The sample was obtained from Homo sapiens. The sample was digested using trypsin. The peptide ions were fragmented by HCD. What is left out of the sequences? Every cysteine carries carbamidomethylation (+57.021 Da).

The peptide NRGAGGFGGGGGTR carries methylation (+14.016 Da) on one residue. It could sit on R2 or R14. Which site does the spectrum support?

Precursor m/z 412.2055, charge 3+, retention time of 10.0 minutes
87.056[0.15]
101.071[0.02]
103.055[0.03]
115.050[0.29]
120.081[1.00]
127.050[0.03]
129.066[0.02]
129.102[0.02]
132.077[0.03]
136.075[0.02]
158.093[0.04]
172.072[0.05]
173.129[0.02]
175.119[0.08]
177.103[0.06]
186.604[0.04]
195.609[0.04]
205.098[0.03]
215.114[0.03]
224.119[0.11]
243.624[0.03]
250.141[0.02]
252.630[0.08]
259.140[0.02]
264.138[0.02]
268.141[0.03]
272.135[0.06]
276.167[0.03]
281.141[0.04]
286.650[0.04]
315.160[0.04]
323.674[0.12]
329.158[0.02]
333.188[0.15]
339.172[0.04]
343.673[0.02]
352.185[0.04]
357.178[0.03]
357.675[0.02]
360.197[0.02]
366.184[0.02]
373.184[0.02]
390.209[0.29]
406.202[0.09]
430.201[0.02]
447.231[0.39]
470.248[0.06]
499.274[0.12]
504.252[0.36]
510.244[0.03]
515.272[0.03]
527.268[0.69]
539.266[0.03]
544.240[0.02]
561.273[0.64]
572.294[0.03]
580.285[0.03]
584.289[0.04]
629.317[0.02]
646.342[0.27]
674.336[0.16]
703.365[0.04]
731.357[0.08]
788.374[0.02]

ion(s): y5+ at 447.231, b6+ at 527.268 and y7+ at 561.273 | fits: R2 | does not fit: R14. The modification is placed on R2, which gives NR[Methyl]GAGGFGGGGGTR.

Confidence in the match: 0.99
Assigned peaks: a1+ 87.056, int GA-CO 101.071, int GG 115.050, imm(F) 120.081, int GA 129.066, y1-NH3+ 158.093, int GGG 172.072, y1+ 175.119, int GF-CO 177.103, y4-H2O++ 186.604, y4++ 195.609, int GF 205.098, y5-H2O++ 215.114, y5++ 224.119, y6-H2O++ 243.624, y6++ 252.630, y2-NH3+ 259.140, b6++ 264.138, b2-NH3+ 268.141, y7-H2O++ 272.135, y2+ 276.167, y7++ 281.141, b7-NH3++ 329.158, y3+ 333.188, b8-H2O++ 357.178, b8++ 366.184, y4-NH3+ 373.184, y4+ 390.209, p-H2O+++ 406.202, y5-NH3+ 430.201, y5+ 447.231, b5+ 470.248, a6+ 499.274, y6+ 504.252, b6-NH3+ 510.244, b6+ 527.268, y7+ 561.273, a7+ 646.342, b7+ 674.336, a8+ 703.365, b8+ 731.357, b9+ 788.374